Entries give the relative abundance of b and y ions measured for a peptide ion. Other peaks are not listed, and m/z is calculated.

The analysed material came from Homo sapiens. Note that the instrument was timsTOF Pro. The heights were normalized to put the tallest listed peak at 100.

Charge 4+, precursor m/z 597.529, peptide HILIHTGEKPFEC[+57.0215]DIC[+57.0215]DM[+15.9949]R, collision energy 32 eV
251.150/40.7 = b2
307.692/46.7 = b5^2
322.154/38.9 = y2
364.234/61.7 = b3
451.248/53.3 = b8^2
477.318/37.7 = b4
493.180/31.7 = y7^2
515.296/35.3 = b9^2
563.822/61.1 = b10^2
597.212/100.0 = y4
614.377/41.3 = b5
637.356/15.0 = b11^2
679.762/60.5 = y10^2
710.296/20.4 = y5
715.425/6.6 = b6
772.446/34.1 = b7
825.323/31.7 = y6
836.842/25.8 = y13^2
839.406/32.3 = b14^2
887.366/34.1 = y14^2
901.489/41.9 = b8
985.354/40.7 = y7
1012.437/34.7 = y16^2
1029.584/13.2 = b9
1358.517/24.0 = y10

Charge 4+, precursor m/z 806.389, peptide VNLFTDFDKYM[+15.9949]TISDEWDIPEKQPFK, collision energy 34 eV
214.119/69.4 = b2
294.181/24.7 = y2
324.197/50.0 = y5^2
327.203/96.5 = b3
391.234/74.1 = y3
437.245/58.3 = y7^2
474.271/27.6 = b4
493.787/100.0 = y8^2
519.293/25.3 = y4
551.301/42.9 = y9^2
575.319/5.9 = b5
622.303/28.8 = b10^2
644.340/31.8 = y10^2
647.388/32.9 = y5
690.346/31.8 = b6
708.862/27.1 = y11^2
776.430/37.1 = y6
809.891/50.0 = y13^2
837.414/31.2 = b7
866.433/31.8 = y14^2
873.483/35.3 = y7
903.916/13.5 = b15^2
916.957/30.6 = y15^2
968.438/52.9 = b16^2
986.567/15.3 = y8
990.475/96.5 = y16^2
1072.006/5.9 = y17^2
1101.594/5.9 = y9
1118.991/22.9 = b18^2
1136.054/34.7 = y18^2
1193.567/31.2 = y19^2
1243.599/20.6 = b10
1287.673/22.4 = y10
1324.615/5.9 = y21^2

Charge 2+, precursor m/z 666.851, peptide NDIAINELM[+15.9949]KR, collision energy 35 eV
230.077/34.2 = b2
303.214/51.8 = y2
343.161/89.5 = b3
414.198/46.5 = b4
450.249/32.4 = y3
527.282/21.1 = b5
563.333/36.8 = y4
806.419/100.0 = y6
919.503/19.3 = y7
990.540/49.1 = y8
1103.624/8.8 = y9

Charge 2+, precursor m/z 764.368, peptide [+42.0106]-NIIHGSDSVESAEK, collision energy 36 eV
270.145/48.7 = b2
276.155/58.1 = y2
347.193/52.7 = y3
383.229/28.4 = b3
434.225/87.8 = y4
520.288/75.7 = b4
563.267/45.9 = y5
749.368/86.5 = y7
864.395/55.4 = y8
951.427/37.8 = y9
965.469/59.5 = b9
1008.448/71.6 = y10
1145.507/67.6 = y11
1181.543/77.1 = b11
1258.591/100.0 = y12
1381.623/89.2 = b13

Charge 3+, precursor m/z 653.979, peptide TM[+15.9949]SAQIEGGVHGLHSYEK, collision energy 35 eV
249.090/48.0 = b2
276.155/34.0 = y2
336.122/39.3 = b3
407.159/30.0 = b4
439.219/6.7 = y3
485.741/74.0 = y8^2
526.251/37.3 = y4
535.218/34.7 = b5
563.786/45.3 = y10^2
592.296/44.0 = y11^2
648.302/63.3 = b6
649.314/56.7 = b13^2
656.818/20.7 = y12^2
663.310/33.3 = y5
713.360/69.3 = y13^2
717.843/40.7 = b14^2
776.394/23.3 = y6
777.389/35.3 = y14^2
812.908/32.0 = y15^2
833.415/42.7 = y7
856.424/100.0 = y16^2
970.474/20.7 = y8
1069.542/6.7 = y9
1183.585/25.3 = y11
1312.628/16.0 = y12

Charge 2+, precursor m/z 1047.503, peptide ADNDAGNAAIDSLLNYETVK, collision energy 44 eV
347.229/100.0 = y3
416.141/58.7 = b4
658.243/91.3 = b7
729.280/23.9 = b8
753.378/89.1 = y6
800.317/89.1 = b9
866.462/52.2 = y7
913.401/56.5 = b10
979.546/84.8 = y8
1294.689/95.7 = y11

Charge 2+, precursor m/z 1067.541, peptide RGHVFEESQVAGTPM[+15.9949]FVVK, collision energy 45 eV
246.181/100.0 = y2
492.318/45.0 = y4
639.353/70.3 = y5
726.368/46.1 = b6
736.406/39.6 = y6
855.411/56.1 = b7
1240.607/12.1 = b11
1398.676/45.0 = b13

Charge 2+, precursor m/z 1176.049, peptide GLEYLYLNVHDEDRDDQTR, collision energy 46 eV
300.155/100.0 = b3
404.225/56.3 = y3
519.252/18.2 = y4
739.366/65.5 = b6
790.380/90.9 = y6
1034.450/83.6 = y8
1317.647/38.2 = b11
1561.717/18.2 = b13

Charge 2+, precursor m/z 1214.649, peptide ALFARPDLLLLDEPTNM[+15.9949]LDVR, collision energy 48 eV
274.187/72.2 = y2
502.298/93.1 = y4
559.335/100.0 = b5
771.415/66.7 = b7
1090.520/44.4 = y9
1205.547/38.9 = y10
1338.778/13.9 = b12
1467.821/62.5 = b13

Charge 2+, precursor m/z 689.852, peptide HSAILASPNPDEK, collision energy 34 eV
225.098/55.0 = b2
296.135/69.5 = b3
409.219/76.3 = b4
488.235/89.3 = y4
522.303/53.4 = b5
593.341/100.0 = b6
602.278/37.4 = y5
680.373/24.4 = b7
699.331/84.0 = y6
786.363/65.6 = y7
857.400/64.9 = y8
891.468/29.8 = b9
970.484/21.4 = y9
988.521/19.1 = b10
1083.568/39.7 = y10
1103.548/41.2 = b11
1154.605/8.4 = y11
1241.637/15.3 = y12